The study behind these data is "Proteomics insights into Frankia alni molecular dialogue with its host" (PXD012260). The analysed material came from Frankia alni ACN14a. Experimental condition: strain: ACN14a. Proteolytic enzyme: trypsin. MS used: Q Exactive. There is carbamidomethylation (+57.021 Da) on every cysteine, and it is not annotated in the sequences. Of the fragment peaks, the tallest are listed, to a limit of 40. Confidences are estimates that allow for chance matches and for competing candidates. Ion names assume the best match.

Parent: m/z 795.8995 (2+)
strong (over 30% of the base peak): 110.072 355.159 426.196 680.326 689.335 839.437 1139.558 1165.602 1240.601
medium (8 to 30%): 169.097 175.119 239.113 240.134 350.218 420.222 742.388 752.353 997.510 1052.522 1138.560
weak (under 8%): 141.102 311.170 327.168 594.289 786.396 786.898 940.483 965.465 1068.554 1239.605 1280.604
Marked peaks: 175.12 = y1 | 420.22 = y4 | 742.39 = y8 | 839.44 = y9 | 940.48 = y10 | 997.51 = y11 | 1068.55 = y12 | 1165.60 = y13 | 1280.60 = y14 | 169.10 = b2 | 240.13 = b3 | 311.17 = b4 | 426.20 = b5 | 594.29 = b7 | 752.35 = b9 | 1240.60 = b15-18 | 141.10 = a2 | 786.90 = precursor-18(2+) | 327.17 = int PAGT | 355.16 = int PAAD
Call: APAADPAGTPPPGASTGR (99%)
Modified residues: none
Elemental formula: C67H107N21O24
Calculated mass: 1589.7798 Da
Matched intensity: 66%
Bonds covered: 11 of 17
Protein: Glycosyltransferase RgtA/B/C/D-like domain-containing protein (FRAAL1246, Q0RRB3)
Position in protein: 320-337
Species: Frankia alni
Neutral mass: 1589.784 Da